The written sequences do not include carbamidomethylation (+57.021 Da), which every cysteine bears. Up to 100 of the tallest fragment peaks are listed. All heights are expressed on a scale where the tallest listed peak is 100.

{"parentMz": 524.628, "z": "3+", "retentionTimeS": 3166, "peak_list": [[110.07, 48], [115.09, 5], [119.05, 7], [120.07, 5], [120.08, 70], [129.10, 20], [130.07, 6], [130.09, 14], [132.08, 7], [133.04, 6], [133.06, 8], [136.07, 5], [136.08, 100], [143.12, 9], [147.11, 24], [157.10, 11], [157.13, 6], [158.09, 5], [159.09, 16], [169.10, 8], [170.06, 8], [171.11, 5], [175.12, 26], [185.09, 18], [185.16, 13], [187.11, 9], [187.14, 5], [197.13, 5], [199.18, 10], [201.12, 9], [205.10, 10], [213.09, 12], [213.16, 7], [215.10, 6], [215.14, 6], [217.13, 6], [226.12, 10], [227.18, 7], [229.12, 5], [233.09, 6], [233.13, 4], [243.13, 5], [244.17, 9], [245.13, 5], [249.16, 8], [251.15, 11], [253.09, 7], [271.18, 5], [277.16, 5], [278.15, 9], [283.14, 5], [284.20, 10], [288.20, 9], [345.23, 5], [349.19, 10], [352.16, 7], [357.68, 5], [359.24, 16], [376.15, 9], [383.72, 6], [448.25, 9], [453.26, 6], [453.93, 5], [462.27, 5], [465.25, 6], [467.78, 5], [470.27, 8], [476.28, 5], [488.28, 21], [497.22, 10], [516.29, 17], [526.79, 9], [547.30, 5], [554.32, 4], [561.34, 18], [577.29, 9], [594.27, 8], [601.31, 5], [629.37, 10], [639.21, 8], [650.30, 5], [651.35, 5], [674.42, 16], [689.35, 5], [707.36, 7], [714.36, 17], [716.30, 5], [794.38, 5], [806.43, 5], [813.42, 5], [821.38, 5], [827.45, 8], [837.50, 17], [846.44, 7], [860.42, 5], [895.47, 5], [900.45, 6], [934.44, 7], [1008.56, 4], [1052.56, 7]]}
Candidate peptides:
#1 VDHLVIEHINVQR 0.98
Modifications: none; Chemical formula: C69H114N22O20; Calculated mass: 1570.8580 Da; Matched intensity: 16%; Backbone bonds with an ion: 9 of 12; Measured neutral mass: 1570.862 Da; Peptide ends: one end was not made by the enzyme; Order taken from the database: V1-D2, N10-Q12
Annotation: 110.07 (H immonium), 158.09 (y1-NH3), 175.12 (y1), 187.11 (a2), 215.10 (b2), 233.13 (b4++), 352.16 (b3), 383.72 (y6++), 453.26 (y11+++), 465.25 (b4), 516.29 (y4), 629.37 (y5), 806.43 (b7), 895.47 (y7), 1008.56 (y8)

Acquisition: For digestion, trypsin was used. Fragmentation = HCD.